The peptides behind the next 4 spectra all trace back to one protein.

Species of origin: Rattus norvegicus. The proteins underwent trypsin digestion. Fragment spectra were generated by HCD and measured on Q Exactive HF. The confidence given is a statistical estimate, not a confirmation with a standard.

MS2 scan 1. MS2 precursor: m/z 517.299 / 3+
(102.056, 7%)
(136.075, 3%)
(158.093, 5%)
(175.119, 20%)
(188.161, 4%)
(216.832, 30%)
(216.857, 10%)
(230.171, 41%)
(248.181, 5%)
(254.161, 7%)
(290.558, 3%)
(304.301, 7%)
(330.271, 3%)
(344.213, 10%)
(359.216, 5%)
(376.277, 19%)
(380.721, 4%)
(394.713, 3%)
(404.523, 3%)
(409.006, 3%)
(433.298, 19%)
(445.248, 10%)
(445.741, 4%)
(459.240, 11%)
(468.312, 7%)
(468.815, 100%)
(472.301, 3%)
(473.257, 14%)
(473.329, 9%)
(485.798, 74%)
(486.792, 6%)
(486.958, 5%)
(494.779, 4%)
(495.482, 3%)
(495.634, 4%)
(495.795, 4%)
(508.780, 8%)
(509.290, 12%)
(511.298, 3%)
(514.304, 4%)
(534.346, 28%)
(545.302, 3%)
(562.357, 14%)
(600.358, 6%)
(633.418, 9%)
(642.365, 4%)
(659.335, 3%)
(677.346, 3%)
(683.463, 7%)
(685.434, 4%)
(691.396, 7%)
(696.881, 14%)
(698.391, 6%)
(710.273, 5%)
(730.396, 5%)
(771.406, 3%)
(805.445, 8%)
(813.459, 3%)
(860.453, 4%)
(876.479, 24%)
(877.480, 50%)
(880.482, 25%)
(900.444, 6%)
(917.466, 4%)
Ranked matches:
* (tmt)-RLC(cam)EEVTGK(tmt)	firm, 99%
Marked peaks: 102.056 = Imm-E, 230.171 = cleaved tag, 376.277 = y1, 394.713 = b4^2, 433.298 = y2, 459.240 = b5^2, 508.780 = b6^2, 511.298 = prec-18^3, 534.346 = y3, 633.418 = y4, 642.365 = b3-17, 771.406 = b4-17, 900.444 = b5-17, 917.466 = b5

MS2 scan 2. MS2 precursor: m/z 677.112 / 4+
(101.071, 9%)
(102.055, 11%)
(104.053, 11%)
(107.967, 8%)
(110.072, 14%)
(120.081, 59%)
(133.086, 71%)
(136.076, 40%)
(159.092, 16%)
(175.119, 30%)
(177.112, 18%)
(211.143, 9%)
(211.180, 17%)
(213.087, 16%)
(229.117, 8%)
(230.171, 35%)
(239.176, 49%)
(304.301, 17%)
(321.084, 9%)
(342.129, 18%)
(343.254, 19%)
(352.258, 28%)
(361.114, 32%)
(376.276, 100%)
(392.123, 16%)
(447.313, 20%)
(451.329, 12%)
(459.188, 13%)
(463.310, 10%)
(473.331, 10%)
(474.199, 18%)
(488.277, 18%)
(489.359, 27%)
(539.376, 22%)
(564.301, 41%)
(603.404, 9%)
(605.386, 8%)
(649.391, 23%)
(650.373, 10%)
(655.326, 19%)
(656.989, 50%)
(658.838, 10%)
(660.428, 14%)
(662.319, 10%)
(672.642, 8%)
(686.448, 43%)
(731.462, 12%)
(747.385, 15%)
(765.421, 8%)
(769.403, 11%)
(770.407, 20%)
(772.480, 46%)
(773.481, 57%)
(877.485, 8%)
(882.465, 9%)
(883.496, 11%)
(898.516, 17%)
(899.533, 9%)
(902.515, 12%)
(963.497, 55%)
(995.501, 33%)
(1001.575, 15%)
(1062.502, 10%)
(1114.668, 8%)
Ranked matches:
* (tmt)-IPVFPDYTLNPEDPM(ox)AGNIK(tmt)	firm, 99%
Marked peaks: 102.055 = Imm-E, 104.053 = Imm-M, 120.081 = Imm-F, 136.076 = Imm-Y, 230.171 = cleaved tag, 342.129 = internal-PED, 343.254 = b1, 376.276 = y1, 488.277 = y7^2, 489.359 = y2, 539.376 = b3, 603.404 = y3, 658.838 = y10^2, 660.428 = y4, 686.448 = b4, 731.462 = y5, 898.516 = b6

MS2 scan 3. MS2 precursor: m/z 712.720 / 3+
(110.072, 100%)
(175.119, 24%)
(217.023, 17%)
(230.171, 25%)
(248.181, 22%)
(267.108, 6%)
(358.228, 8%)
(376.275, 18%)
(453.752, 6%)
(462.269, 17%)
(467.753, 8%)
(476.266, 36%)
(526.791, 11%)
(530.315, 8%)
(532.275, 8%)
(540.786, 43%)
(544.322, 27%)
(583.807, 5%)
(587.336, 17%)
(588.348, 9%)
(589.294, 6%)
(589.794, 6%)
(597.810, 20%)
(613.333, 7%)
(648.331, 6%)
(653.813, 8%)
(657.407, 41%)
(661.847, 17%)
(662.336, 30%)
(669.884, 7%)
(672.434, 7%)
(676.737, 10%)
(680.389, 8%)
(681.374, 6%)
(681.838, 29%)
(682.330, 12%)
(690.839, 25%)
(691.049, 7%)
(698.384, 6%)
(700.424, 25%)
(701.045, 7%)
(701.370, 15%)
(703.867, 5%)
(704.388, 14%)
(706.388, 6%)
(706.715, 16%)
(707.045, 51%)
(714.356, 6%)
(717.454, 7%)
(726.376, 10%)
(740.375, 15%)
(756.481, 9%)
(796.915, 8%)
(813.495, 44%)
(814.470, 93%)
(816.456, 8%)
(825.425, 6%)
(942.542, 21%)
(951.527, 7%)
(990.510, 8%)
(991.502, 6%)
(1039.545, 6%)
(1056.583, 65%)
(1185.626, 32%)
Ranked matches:
* (tmt)-QATGLNHENEGVLGAIQR	firm, 99%
Marked peaks: 110.072 = Imm-H, 175.119 = y1, 230.171 = cleaved tag, 267.108 = internal-HE, 358.228 = b1, 467.753 = b7-17^2, 476.266 = b7^2, 530.315 = b3, 532.275 = b8-17^2, 540.786 = b8^2, 544.322 = y5, 587.336 = b4, 589.294 = b9-17^2, 589.794 = b9-17^2 iso1, 597.810 = b9^2, 653.813 = b10-17^2, 657.407 = y6, 661.847 = y12^2, 662.336 = b10^2, 681.838 = b11-18^2, 682.330 = b11-17^2, 690.839 = b11^2, 700.424 = b5, 706.715 = prec-18^3, 707.045 = prec-17^3, 740.375 = b12^2, 756.481 = y7, 796.915 = b13^2, 813.495 = y8, 814.470 = b6, 825.425 = b14^2, 942.542 = y9, 951.527 = b7, 1039.545 = y10-17, 1056.583 = y10, 1185.626 = y11

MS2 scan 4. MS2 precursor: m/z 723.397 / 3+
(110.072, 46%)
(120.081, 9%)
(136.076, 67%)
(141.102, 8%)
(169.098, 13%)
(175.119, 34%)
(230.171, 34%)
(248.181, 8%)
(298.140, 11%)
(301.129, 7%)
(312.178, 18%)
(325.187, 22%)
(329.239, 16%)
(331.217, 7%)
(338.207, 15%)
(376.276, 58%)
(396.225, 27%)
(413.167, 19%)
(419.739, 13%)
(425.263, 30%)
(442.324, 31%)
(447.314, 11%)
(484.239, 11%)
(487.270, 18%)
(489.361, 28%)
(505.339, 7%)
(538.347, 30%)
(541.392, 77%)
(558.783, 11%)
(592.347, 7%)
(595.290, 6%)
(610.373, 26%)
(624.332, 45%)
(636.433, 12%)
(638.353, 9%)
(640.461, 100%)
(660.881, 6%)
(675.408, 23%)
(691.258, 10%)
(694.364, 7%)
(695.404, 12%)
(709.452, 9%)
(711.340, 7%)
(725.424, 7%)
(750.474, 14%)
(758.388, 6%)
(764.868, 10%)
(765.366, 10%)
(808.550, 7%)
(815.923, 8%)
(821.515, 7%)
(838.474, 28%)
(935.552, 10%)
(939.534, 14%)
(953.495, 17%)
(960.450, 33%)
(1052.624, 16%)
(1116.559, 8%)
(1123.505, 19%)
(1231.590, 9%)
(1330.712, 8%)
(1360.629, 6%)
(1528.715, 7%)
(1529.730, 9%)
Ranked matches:
* (tmt)-VLVVPAEDYDYHILHR	firm, 99%
Marked peaks: 110.072 = Imm-H, 136.076 = Imm-Y, 141.102 = internal-PA-28, 169.098 = internal-PA, 175.119 = y1, 230.171 = cleaved tag, 298.140 = internal-PAE, 301.129 = internal-YH, 312.178 = y2, 329.239 = b1, 338.207 = y5^2, 413.167 = internal-PAED, 419.739 = y6^2, 425.263 = y3, 442.324 = b2, 538.347 = y4, 541.392 = b3, 558.783 = y8^2, 640.461 = b4, 675.408 = y5, 691.258 = internal-PAEDYD, 764.868 = y12^2, 765.366 = y12^2 iso1, 808.550 = b6, 815.923 = b12^2, 838.474 = y6, 953.495 = y7, 1052.624 = b8, 1116.559 = y8, 1231.590 = y9, 1330.712 = b10, 1360.629 = y10, 1528.715 = y12, 1529.730 = y12 iso1

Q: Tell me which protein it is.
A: Laminin subunit alpha 3 (Lama3, A0A1B0GWM3).